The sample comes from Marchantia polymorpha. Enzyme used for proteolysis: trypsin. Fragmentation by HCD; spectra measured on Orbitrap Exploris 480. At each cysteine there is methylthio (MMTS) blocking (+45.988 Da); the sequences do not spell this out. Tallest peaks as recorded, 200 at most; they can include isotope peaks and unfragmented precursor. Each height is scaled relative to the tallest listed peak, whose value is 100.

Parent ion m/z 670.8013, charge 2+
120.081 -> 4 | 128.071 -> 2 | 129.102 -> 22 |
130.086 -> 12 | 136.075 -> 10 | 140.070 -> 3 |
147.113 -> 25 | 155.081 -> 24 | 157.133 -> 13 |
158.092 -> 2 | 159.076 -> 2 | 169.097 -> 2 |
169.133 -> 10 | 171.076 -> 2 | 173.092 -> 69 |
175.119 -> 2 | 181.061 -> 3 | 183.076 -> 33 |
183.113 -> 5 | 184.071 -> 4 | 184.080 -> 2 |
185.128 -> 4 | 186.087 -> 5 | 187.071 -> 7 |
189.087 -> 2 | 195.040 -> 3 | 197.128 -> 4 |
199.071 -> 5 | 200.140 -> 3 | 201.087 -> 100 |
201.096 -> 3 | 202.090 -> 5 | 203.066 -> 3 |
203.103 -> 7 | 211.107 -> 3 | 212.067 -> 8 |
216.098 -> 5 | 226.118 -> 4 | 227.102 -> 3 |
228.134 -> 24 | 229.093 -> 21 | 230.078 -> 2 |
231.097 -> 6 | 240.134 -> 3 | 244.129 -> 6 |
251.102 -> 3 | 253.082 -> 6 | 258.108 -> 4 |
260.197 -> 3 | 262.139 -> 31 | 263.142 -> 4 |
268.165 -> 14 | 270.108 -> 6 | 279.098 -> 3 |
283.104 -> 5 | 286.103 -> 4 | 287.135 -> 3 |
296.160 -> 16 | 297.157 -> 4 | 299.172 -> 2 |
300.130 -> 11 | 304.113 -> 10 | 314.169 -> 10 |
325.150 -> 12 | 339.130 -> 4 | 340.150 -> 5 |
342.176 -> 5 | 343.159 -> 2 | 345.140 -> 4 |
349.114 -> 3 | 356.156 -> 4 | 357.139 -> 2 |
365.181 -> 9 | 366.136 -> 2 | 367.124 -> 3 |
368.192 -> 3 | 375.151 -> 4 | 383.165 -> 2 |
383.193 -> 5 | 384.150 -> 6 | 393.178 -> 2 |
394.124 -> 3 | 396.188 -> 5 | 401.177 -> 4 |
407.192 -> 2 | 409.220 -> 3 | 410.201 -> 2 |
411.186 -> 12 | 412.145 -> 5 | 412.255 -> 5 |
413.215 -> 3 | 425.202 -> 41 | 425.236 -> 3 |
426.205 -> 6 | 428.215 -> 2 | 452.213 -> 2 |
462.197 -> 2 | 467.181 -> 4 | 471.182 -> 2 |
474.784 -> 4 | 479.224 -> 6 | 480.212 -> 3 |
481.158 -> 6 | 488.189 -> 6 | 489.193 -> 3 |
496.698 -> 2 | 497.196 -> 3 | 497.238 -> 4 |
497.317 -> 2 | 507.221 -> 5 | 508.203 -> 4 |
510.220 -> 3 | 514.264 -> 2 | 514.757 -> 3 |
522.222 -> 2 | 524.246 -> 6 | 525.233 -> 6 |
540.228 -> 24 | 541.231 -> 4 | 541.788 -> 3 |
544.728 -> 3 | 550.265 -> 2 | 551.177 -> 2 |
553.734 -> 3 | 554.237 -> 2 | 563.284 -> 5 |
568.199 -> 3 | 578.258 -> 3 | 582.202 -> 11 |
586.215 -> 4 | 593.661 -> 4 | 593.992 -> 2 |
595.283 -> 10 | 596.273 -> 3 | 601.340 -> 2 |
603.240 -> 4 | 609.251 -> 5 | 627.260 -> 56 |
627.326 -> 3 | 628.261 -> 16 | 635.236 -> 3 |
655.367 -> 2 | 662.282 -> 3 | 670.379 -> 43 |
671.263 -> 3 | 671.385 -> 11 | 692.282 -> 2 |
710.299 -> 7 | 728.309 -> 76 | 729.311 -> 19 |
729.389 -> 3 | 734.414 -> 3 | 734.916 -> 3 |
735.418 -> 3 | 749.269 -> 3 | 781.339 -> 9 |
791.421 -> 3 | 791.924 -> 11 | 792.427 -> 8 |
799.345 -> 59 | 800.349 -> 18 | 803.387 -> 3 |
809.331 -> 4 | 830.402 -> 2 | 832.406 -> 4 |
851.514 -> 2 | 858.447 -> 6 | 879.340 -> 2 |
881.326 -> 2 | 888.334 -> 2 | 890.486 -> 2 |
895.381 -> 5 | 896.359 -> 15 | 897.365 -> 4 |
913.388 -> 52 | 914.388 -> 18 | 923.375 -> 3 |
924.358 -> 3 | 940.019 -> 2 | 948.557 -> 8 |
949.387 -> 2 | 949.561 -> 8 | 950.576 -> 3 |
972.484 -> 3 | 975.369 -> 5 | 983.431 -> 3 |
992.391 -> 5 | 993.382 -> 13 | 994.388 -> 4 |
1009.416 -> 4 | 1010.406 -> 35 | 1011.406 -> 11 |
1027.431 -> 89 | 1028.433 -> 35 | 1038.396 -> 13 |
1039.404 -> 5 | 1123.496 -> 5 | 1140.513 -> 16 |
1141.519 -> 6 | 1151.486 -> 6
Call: EAINNATSDYDK (secure)
Modifications: none
Elemental formula: C55H85N15O24
Calculated mass: 1339.5892 Da
Mass error: -0.9 ppm
Explained intensity: 67%
Order not shown by the fragments: E1-A2
Fragment annotation:
129.102 y1-H2O
130.086 y1-NH3
136.075 immonium Y
147.113 y1
157.133 int AI-CO
158.092 int NA-CO
171.076 int TS-H2O
173.092 a2
183.076 b2-H2O
184.080 b2-H2O isotope
185.128 int AI
186.087 int NA
189.087 int TS
200.140 int IN-CO
201.087 b2
201.096 int NN-CO
202.090 b2 isotope
203.066 int SD
228.134 int IN
229.093 int NN
244.129 y2-H2O
251.102 int DY-CO
262.139 y2
263.142 y2 isotope
279.098 int DY
286.103 int TSD-H2O
287.135 int NAT
296.160 b3-H2O
299.172 int AIN
300.130 int NNA
304.113 int TSD
314.169 b3
342.176 int INN
375.151 int ATSD
394.124 int DYD
401.177 int NNAT
407.192 y3-H2O
410.201 b4-H2O
411.186 b4-NH3
413.215 int AINN
425.202 y3
426.205 y3 isotope
428.215 b4
481.158 int SDYD
522.222 y4-H2O
524.246 b5-H2O
525.233 b5-NH3
540.228 y4
541.231 y4 isotope
595.283 b6-H2O
609.251 y5-H2O
627.260 y5
628.261 y5 isotope
662.282 precursor-NH3++
710.299 y6-H2O
728.309 y6
729.311 y6 isotope
781.339 y7-H2O
799.345 y7
800.349 y7 isotope
895.381 y8-H2O
896.359 y8-NH3
897.365 y8-NH3 isotope
913.388 y8
914.388 y8 isotope
1009.416 y9-H2O
1010.406 y9-NH3
1011.406 y9-NH3 isotope
1027.431 y9
1028.433 y9 isotope
1123.496 y10-NH3
1140.513 y10
1141.519 y10 isotope